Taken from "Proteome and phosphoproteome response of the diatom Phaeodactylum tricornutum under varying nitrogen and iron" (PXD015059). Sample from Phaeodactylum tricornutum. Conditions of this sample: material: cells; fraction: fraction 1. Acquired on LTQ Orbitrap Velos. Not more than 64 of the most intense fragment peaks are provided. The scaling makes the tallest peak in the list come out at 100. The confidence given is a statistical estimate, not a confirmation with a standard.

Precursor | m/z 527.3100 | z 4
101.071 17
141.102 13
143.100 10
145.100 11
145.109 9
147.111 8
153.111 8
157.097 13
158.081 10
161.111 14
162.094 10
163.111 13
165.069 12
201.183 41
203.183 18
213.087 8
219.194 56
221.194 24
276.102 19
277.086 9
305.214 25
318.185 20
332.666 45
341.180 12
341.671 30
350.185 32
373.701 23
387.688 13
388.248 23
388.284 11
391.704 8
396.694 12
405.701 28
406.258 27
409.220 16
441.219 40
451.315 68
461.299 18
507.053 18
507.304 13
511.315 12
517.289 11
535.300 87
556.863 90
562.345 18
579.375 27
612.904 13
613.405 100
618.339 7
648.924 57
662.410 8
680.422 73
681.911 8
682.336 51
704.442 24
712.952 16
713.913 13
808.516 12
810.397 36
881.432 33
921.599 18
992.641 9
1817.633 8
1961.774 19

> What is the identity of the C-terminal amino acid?
Lysine [K].

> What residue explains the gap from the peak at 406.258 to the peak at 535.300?
Measured gap 129.042 versus residue mass 129.043: a match to glutamate (E).

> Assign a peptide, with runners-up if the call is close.
[iTRAQ8plex]-TEM[Oxidation]QALK[iTRAQ8plex]TQK[iTRAQ8plex]
Match probability: 99%
Alternatives: none

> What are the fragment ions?
y1 = 451.315; y2 = 579.375; y3 = 680.422; y4++ = 556.863; y5++ = 613.405; y6++ = 648.924; y7++ = 712.952; b1 = 406.258; b2 = 535.300; b3 = 682.336; b4 = 810.397; b5 = 881.432; b7++ = 713.913; y2-NH3 = 562.345; y3-H2O = 662.410; y7-NH3++ = 704.442; b2-H2O = 517.289; b3-CH4SO = 618.339; a2 = 507.304; precursor-CH4SO++++ = 511.315; int. M[Oxidation]Q = 276.102; int. EM[Oxidation] = 277.086; Q immonium = 101.071; whole tag = 305.214

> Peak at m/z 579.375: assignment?
m/z 579.375 corresponds to y2, i.e. the last 2 residues (QK), charge 1+.